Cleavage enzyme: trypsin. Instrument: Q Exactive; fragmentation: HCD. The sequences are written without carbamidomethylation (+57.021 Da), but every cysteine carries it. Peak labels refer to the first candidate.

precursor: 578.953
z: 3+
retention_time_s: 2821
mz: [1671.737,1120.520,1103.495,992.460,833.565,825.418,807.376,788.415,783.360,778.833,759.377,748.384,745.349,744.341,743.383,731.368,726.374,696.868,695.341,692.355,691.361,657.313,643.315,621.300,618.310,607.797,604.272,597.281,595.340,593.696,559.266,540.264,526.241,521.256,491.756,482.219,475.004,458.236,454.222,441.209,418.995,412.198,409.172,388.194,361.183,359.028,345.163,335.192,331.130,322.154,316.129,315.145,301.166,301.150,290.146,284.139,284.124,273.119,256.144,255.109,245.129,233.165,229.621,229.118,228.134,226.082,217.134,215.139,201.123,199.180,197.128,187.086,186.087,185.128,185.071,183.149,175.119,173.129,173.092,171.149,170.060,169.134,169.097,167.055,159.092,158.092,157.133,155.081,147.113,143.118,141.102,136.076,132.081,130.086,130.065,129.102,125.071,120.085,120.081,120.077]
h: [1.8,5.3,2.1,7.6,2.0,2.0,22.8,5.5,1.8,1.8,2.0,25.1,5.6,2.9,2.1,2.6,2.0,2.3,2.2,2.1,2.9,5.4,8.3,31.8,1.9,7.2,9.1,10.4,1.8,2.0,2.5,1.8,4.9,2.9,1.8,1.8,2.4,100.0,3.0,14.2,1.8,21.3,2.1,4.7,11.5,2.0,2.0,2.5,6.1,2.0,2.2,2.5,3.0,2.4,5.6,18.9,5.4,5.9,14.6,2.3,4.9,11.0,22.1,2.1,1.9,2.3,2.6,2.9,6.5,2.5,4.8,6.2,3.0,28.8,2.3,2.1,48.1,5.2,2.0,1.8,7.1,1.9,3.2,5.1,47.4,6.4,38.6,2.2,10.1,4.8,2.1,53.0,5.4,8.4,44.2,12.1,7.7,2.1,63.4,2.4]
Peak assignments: 175.119 (y1) | 290.146 (y2) | 361.183 (y3) | 458.236 (y4) | 229.621 (y4 2+) | 621.300 (y5) | 807.376 (y6) | 992.460 (y8) | 1120.520 (y9) | 185.128 (b2) | 743.383 (b6) | 158.092 (y1-NH3) | 273.119 (y2-NH3) | 441.209 (y4-NH3) | 604.272 (y5-NH3) | 1103.495 (y9-NH3) | 157.133 (a2) | 141.102 (PA-CO internal) | 169.097 (PA internal) | 186.087 (NA internal) | 217.134 (FP-CO internal) | 245.129 (FP internal) | 256.144 (PW-CO internal) | 284.124 (PAD internal) | 284.139 (PW internal) | 315.145 (WQ internal) | 412.198 (PWQ internal) | 526.241 (PWQN internal) | 559.266 (FPWQ internal) | 597.281 (PWQNA internal) | 783.360 (PWQNAW internal) | 120.081 (immonium F) | 136.076 (immonium Y) | 159.092 (immonium W)
Proposed peptides:
  AIFPWQNAWYPADR | 0.99
Formula: C84H111N21O20; Monoisotopic mass: 1733.8314 Da; Intensity explained: 67%; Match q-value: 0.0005